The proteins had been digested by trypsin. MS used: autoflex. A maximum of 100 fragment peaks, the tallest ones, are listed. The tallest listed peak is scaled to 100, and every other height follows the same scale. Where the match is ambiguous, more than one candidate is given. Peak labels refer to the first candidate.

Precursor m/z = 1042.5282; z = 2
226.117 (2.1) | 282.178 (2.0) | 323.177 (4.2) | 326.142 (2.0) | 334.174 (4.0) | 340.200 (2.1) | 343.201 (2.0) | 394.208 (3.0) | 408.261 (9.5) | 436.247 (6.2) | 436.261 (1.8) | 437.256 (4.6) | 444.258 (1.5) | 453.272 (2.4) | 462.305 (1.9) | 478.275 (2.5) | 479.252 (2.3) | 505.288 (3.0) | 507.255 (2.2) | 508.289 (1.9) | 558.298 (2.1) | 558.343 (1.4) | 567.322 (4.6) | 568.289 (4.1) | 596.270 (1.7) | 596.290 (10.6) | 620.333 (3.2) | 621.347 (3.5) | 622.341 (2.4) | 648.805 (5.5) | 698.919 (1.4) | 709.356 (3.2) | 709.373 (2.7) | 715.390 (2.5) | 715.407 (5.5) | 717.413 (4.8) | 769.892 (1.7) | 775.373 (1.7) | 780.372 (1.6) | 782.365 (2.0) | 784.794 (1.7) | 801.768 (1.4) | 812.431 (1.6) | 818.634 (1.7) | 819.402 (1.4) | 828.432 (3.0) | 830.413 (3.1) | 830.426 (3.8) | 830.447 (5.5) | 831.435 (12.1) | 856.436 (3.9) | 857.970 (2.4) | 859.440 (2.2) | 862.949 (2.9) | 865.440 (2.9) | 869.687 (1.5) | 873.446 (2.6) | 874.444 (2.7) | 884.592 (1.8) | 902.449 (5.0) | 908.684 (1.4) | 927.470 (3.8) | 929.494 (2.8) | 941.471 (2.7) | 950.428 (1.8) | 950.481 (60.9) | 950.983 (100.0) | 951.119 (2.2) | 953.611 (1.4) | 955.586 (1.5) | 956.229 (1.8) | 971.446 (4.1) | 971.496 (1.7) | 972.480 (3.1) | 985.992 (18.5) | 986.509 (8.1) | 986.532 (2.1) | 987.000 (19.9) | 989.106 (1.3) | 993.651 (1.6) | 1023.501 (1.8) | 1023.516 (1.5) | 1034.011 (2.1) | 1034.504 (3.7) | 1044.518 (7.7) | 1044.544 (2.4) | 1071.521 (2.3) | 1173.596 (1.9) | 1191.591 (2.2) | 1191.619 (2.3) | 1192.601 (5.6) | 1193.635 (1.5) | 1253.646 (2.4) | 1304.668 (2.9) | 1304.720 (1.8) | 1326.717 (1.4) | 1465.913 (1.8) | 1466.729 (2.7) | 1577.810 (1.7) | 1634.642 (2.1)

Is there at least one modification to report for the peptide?
Yes - acetylation on the N-terminus and carbamidomethylation on C8.

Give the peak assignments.
int APG 226.117; int PAL 282.178; y4 444.258; b6 507.255; b7 620.333; y7 715.407; b8 780.372; y8-18 812.431; y8 830.447; y16^2 873.446; y9 929.494; y18-18^2 941.471; y18^2 950.481; y18^2 iso1 950.983; y19^2 985.992; parent-17^2 1034.011; parent-17^2 iso1 1034.504; y10 1044.544; y11-18 1173.596; y11 1191.591; y12 1304.668; y14 1577.810

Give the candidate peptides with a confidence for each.
(ac)-AAPGPALC(cam)LFDVDGTLTAPR (prob. 99%)